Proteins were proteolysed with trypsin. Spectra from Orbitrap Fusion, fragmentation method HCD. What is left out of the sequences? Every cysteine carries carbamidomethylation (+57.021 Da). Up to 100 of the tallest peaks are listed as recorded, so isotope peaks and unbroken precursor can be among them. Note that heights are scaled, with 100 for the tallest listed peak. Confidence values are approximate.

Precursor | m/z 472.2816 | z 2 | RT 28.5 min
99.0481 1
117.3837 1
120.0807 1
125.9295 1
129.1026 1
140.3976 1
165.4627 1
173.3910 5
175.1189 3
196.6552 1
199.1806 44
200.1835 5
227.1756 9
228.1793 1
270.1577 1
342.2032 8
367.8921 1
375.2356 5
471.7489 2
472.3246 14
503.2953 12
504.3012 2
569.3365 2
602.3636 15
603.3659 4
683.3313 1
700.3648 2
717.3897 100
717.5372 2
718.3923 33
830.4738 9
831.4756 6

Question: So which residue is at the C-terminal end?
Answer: Arginine (R)

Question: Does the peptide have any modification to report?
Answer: No modification to report.

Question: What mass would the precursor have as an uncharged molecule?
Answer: With 1.00728 as the proton mass, (m/z − 1.00728) × 2 = 942.549 Da.

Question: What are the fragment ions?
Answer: y1 = 175.12; a2 = 199.18; a2 isotope = 200.18; b2 = 227.18; b2 isotope = 228.18; b3 = 342.20; y3 = 375.24; y4 = 503.30; y4 isotope = 504.30; y5 = 602.36; y5 isotope = 603.37; y6-NH3 = 700.36; y6 = 717.39; y6 isotope = 718.39; y7 = 830.47; y7 isotope = 831.48

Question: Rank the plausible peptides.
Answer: LIDVQSLR
Assignment confidence: secure, 99%